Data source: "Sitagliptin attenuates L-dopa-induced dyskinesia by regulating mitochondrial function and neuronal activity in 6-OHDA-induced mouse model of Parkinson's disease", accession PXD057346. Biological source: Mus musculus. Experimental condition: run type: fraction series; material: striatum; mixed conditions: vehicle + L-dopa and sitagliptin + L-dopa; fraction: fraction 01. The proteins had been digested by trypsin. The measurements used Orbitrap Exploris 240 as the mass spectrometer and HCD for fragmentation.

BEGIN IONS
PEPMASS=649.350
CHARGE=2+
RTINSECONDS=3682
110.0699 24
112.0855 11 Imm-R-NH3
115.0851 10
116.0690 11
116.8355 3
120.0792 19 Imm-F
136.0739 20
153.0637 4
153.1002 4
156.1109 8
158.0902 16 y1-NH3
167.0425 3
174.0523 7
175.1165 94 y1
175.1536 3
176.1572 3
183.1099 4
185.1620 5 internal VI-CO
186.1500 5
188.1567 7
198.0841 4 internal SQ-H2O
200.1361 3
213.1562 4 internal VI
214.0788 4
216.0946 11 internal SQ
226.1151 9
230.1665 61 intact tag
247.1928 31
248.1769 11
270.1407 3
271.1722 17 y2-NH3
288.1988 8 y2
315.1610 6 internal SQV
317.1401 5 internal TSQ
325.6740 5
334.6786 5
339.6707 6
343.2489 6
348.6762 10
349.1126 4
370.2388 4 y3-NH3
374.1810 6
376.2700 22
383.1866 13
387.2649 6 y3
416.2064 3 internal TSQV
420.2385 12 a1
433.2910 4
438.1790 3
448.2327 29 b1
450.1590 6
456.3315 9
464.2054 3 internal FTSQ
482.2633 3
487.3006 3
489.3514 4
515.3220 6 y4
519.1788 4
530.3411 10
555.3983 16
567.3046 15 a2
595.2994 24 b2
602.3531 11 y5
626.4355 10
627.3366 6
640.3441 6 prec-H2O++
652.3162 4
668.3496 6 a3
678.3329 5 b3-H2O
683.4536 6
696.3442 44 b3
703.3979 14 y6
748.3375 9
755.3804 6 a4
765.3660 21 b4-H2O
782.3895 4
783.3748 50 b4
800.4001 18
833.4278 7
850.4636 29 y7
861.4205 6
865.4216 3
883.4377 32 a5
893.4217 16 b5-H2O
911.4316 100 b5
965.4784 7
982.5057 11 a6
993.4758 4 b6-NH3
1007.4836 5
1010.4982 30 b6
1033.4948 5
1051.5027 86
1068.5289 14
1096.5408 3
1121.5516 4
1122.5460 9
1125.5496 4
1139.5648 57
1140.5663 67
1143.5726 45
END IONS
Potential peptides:
  (+229.16)-W(+31.99)FTSQVIR, fairly high
Elemental formula: C57[13C]4H93N14[15N]O16
Theoretical neutral mass: 1296.7029 Da
Bond coverage: 7 of 7
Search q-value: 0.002
Source protein: Cytoplasmic dynein 1 heavy chain 1 (Dync1h1, Q9JHU4)
Location: 3051-3058
Organism: Mus musculus
Neutral mass: 1296.685 Da
Stretches of unproven order: none